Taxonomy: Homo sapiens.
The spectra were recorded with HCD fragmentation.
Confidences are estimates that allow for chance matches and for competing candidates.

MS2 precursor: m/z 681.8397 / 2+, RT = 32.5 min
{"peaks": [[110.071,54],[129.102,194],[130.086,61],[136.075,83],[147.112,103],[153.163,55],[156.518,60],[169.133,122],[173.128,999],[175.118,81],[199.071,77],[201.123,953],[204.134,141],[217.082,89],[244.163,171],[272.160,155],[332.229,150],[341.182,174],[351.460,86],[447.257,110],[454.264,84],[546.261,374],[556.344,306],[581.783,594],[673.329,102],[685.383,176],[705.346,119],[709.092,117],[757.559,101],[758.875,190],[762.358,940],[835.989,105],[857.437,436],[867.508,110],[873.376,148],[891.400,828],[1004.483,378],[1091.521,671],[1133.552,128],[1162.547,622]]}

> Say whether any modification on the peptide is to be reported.
None.

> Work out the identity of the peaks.
147.112: y1, 204.134: y2, 332.229: y3, 447.257: y4, 705.346: y6, 762.358: y7, 891.400: y8, 1004.483: y9, 1091.521: y10, 546.261: y10(2+), 1162.547: y11, 581.783: y11(2+), 201.123: b2, 272.160: b3, 129.102: y1-H2O, 130.086: y1-NH3, 341.182: b4-H2O, 454.264: b5-H2O, 173.128: a2, 244.163: a3, 673.329: parent-NH3(2+)

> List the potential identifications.
SLASLEGEEDKGK
How sure: confident, 99%

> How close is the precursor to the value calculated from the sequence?
Against the calculated m/z of 681.8410, the error is -1.9 ppm.

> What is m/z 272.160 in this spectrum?
m/z 272.160 = b3; the first 3 residues (SLA), charge 1+.

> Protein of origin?
A-kinase anchor protein 1, mitochondrial (AKAP1, Q92667), residues 235 to 247.

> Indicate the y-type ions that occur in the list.
y1, y2, y3, y4, y6, y7, y8, y9, y10 and y11.